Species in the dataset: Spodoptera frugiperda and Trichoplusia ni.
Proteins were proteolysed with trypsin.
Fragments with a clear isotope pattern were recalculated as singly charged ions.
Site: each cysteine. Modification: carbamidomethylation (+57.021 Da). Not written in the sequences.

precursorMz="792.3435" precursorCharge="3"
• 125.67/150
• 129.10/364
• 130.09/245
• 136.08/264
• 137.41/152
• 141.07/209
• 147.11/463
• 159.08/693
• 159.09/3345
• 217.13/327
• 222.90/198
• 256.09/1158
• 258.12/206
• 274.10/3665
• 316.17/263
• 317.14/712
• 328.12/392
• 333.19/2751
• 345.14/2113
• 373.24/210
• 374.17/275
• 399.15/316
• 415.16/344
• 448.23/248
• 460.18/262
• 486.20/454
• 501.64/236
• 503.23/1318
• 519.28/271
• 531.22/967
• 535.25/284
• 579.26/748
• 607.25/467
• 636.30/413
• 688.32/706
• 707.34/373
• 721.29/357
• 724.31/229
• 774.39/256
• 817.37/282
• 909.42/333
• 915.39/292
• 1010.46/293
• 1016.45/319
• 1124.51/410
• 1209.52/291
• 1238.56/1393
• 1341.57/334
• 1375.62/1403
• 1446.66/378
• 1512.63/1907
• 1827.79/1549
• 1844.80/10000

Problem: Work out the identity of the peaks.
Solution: 147.11 is y(1) +K; 333.19 is y(2) +W; 535.25 is y(4) +SD; 636.30 is y(5) +T; 707.34 is y(6) +A; 1124.51 is y(10); 1238.56 is y(11) +N; 1375.62 is y(12) +H; 688.32 is y(12)(2+); 1446.66 is y(13) +A; 1844.80 is y(17); 159.08 is b(2) +AS; 274.10 is b(3) +D; 345.14 is b(4) +A; 531.22 is b(5) +W; 129.10 is y(1)-18; 130.09 is y(1)-17; 316.17 is y(2)-17; 1827.79 is y(17)-17; 141.07 is b(2)-18; 256.09 is b(3)-18; 317.14 is a(4); 503.23 is a(5); 258.12 is int. AW; 328.12 is int. PDD; 399.15 is int. PDDA; 460.18 is int. SDAW; 607.25 is int. PDDAAH; 159.09 is imm(W)

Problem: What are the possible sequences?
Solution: ASDAWPDDAAHNNTTTATSDWK (prob. 0.99)

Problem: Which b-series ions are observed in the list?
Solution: b2, b3, b4 and b5.